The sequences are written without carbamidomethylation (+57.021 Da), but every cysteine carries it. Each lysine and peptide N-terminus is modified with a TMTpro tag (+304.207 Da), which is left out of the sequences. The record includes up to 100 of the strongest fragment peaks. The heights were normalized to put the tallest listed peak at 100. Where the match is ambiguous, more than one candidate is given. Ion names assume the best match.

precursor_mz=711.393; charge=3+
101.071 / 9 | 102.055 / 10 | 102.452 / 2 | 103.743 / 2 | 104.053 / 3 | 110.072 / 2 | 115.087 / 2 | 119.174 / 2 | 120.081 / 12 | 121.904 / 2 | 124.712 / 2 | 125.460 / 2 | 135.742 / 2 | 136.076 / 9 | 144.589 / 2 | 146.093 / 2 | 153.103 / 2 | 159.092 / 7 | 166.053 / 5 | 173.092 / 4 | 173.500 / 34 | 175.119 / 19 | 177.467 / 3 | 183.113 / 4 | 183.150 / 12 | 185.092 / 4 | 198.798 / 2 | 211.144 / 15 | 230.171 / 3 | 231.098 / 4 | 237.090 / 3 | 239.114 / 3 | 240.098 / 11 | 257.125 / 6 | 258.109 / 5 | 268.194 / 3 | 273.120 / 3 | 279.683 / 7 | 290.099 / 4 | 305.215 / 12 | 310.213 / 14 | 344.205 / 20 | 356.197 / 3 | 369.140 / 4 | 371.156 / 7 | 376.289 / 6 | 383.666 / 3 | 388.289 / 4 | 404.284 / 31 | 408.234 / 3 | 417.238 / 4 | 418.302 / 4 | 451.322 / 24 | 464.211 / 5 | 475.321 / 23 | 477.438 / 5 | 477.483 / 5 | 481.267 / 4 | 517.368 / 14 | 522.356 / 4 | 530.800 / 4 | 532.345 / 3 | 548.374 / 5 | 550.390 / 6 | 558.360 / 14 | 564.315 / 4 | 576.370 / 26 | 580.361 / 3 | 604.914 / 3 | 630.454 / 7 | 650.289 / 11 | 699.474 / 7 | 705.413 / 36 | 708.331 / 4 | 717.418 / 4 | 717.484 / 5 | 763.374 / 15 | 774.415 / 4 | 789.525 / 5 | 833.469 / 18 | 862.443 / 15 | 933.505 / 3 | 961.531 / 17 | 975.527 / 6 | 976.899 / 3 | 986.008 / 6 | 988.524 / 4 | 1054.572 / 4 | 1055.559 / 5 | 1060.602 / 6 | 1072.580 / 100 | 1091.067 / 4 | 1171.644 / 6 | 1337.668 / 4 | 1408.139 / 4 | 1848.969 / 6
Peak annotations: y9 at 1072.580, b4 at 705.413, b1 at 404.284, b3 at 576.370, b2 at 475.321, y1 at 175.119, b5 at 833.469, b6 at 961.531, y6 at 763.374, internal PL at 211.144, y7 at 862.443, internal VPL at 310.213, b3-18 at 558.360, internal PL-28 at 183.150, whole tag at 305.215, internal EQ-18 at 240.098, y5 at 650.289, immonium E at 102.055, immonium Q at 101.071, immonium W at 159.092, internal QQ at 257.125, b7 at 1060.602, a1 at 376.289, y10 at 1171.644, y8 at 975.527, internal EQ at 258.109, y4 at 464.211, a3 at 548.374, y9-17 at 1055.559, y9-18 at 1054.572, internal AT at 173.092, internal TE at 231.098, internal SSD at 290.099, y2-17 at 273.120
Interpretation: VATEQQVPLVLWSSDR
Match confidence: very strong
Matched intensity: 60% | Cleavages seen: 13 of 15 | Protein match: V-type proton ATPase subunit S1 (Atp6ap1, Q9R1Q9) | Protein's organism: Mus musculus

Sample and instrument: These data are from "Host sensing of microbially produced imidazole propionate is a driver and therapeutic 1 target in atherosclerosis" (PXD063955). Sample from Mus musculus. The protease here was trypsin. The fragmentation method was HCD, and the measurements were made on Orbitrap Fusion.